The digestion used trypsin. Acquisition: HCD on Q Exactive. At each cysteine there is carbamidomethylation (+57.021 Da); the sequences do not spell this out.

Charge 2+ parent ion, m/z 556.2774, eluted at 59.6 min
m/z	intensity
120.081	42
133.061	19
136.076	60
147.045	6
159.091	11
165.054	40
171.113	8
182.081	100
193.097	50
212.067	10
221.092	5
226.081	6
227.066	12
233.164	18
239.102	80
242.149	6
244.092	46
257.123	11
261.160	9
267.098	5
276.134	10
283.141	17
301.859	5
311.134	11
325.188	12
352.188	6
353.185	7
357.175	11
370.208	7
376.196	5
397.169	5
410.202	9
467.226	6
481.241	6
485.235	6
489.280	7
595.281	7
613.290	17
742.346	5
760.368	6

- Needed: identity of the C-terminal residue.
  Tyrosine, Y.

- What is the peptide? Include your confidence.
  1) DQLGAGAFLGY (prob. 0.99)

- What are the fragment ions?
  182.081 -> y1, 239.102 -> y2, 352.188 -> y3, 244.092 -> b2, 357.175 -> b3, 485.235 -> b5, 613.290 -> b7, 221.092 -> y2-H2O, 481.241 -> y4-H2O, 226.081 -> b2-H2O, 227.066 -> b2-NH3, 397.169 -> b4-NH3, 467.226 -> b5-H2O, 595.281 -> b7-H2O, 742.346 -> b8-H2O, 171.113 -> internal LG, 233.164 -> internal FL-CO, 242.149 -> internal QL, 257.123 -> internal GAGA, 261.160 -> internal FL, 276.134 -> internal GAF, 370.208 -> internal QLGA, 120.081 -> Imm-F, 136.076 -> Imm-Y

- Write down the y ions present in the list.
  y1, y2 and y3.

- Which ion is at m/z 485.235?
  m/z 485.235, ion b5, the first 5 residues (DQLGA), charge 1+.

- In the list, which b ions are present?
  b2, b3, b5 and b7.

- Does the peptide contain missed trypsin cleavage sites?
  No.